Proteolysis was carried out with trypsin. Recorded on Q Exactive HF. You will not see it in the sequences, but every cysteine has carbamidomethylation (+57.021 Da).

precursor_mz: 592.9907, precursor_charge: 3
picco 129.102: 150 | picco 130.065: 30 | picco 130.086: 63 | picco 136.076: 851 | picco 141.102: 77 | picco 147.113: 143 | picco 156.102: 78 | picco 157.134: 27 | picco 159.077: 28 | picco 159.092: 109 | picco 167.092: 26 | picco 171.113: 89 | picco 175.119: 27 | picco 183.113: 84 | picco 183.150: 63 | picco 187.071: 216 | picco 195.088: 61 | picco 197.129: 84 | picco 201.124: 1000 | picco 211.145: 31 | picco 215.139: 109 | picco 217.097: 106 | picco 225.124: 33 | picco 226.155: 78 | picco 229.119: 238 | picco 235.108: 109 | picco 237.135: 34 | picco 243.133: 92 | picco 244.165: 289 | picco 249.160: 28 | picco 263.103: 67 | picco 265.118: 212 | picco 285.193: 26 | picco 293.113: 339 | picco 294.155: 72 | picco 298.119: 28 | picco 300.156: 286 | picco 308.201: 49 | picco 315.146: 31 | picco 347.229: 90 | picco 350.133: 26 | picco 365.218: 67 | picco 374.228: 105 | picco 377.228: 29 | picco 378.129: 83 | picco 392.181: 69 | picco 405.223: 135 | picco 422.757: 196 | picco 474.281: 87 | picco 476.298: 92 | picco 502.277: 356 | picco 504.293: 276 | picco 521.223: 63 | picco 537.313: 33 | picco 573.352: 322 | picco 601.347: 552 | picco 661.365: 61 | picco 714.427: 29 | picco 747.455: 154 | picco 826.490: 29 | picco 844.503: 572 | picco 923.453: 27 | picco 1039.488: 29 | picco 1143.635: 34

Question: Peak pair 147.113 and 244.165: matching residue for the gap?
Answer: The interval measures 97.052 and matches proline (P), residue mass 97.053.

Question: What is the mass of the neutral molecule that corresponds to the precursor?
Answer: By the relation M = (m/z − 1.00728) × 3, M is 1775.950 Da.

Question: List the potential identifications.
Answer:
* DLYEIGEIPPLGHVPK (firm)

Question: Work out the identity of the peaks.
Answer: y1 at 147.113, y2 at 244.165, y5 at 537.313, y7 at 747.455, y7^2 at 374.228, y8 at 844.503, y8^2 at 422.757, b2 at 229.119, b3 at 392.181, b4 at 521.223, y1-H2O at 129.102, y1-NH3 at 130.086, y2-H2O at 226.155, a2 at 201.124, int GE-CO at 159.077, int GH-CO at 167.092, int IG at 171.113, int IP-CO at 183.150, int GE at 187.071, int GH at 195.088, int VP at 197.129, int IP at 211.145, int EI-CO at 215.139, int EI-H2O at 225.124, int HV at 237.135, int EI at 243.133, int YE-CO at 265.118, int YE at 293.113, int GHV at 294.155, int EIG at 300.156, int PPLG at 365.218, int PLGH at 405.223, int PPLGH at 502.277, int PLGHV at 504.293, int PPLGHV at 601.347, imm Y at 136.076

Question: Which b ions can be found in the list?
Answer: b2, b3 and b4.

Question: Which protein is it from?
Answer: Crotonyl-CoA carboxylase/reductase (SAMN04488557_0099, A0A1I7MTN1, Hyphomicrobium facile), residues 24 to 39; it is shared, with other genes numbering 1.

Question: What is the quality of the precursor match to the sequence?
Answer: We calculate m/z 592.9892, so the error is +2.5 ppm.